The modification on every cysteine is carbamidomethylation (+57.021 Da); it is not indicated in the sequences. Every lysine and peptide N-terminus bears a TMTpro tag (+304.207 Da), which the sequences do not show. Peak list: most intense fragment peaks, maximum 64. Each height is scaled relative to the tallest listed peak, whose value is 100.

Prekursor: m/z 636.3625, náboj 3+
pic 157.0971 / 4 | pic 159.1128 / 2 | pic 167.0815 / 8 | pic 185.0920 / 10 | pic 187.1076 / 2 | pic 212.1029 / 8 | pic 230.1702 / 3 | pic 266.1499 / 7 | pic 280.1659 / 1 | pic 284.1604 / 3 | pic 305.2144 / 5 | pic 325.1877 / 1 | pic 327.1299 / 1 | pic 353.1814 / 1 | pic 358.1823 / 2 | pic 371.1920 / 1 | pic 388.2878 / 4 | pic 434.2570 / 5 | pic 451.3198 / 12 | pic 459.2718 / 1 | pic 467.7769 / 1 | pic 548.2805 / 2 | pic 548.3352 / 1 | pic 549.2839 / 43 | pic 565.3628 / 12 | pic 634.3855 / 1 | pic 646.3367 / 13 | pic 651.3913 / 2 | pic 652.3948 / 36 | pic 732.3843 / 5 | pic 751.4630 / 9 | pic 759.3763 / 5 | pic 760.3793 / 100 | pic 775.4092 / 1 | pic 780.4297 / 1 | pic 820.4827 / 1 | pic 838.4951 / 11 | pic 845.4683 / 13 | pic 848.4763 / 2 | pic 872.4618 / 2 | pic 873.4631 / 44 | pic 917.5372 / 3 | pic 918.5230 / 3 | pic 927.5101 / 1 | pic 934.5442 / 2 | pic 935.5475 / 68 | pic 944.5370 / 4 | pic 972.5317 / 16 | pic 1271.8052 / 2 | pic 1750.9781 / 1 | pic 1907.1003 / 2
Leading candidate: EDPNLVPSVSNK (prob. 99%)
Mass error: -0.0 ppm | Share of listed intensity explained: 93% | Cleavages seen: 11 of 11 | Protein match: Cytochrome c oxidase subunit 5B, mitochondrial (Cox5b, P12075) | Species: Rattus norvegicus | Observed mass: 1906.066 Da | Stretches of unproven order: none
Identified fragments:
mz,ion
157.0971,int PS-CO
159.1128,int SV-CO
167.0815,int PS-H2O
185.0920,int PS
187.1076,int SV
212.1029,int PN
266.1499,int VPS-H2O
284.1604,int VPS
305.2144,whole tag
325.1877,int PNL
327.1299,int DPN
371.1920,int PSVS
434.2570,b1
451.3198,y1
459.2718,y6-H2O²⁺
548.3352,y2-NH3
549.2839,b2
565.3628,y2
634.3855,y3-H2O
646.3367,b3
652.3948,y3
732.3843,a4
751.4630,y4
760.3793,b4
820.4827,y5-H2O
838.4951,y5
845.4683,a5
873.4631,b5
917.5372,y6-H2O
918.5230,y6-NH3
935.5475,y6
944.5370,a6
972.5317,b6

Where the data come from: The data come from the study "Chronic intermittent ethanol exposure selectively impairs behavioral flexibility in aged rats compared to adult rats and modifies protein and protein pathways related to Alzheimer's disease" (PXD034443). The sample material stems from Rattus norvegicus. The sample: material: hippocampus; time: young adult (8 weeks old at start); tmt mix: ethanol gavage and water gavage rats; fraction: 21. Digest: trypsin. Mass spectrometer: Q Exactive HF.